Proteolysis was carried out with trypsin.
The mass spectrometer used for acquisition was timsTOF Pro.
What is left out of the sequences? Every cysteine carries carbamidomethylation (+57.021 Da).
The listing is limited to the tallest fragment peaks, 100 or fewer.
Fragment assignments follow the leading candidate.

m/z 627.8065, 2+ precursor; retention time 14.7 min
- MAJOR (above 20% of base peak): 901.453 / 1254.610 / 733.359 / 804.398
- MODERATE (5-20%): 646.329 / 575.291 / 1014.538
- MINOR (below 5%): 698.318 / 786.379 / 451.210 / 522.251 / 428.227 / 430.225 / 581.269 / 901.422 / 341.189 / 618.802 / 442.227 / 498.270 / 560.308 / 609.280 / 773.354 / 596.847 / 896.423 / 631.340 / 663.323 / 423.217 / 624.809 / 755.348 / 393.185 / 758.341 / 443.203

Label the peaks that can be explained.
341.189 y3, 428.227 y4, 575.291 y5, 646.329 y6, 733.359 y7, 804.398 y8, 901.453 y9, 1014.538 y10, 451.210 b4, 522.251 b5, 609.280 b6, 786.379 y8-H2O, 442.227 y9-H2O++, 896.423 b9-H2O, 618.802 p-H2O++, 1254.610 p, 443.203 internal AFSH

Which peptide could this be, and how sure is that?
1) (pyro)-QEIPASAFSHGK (0.99)

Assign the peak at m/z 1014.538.
At m/z 1014.538 the ion is y10, which denotes the last 10 residues (IPASAFSHGK), charge 1+.

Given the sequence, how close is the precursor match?
Calculated m/z 627.8093 implies an error of -4.5 ppm.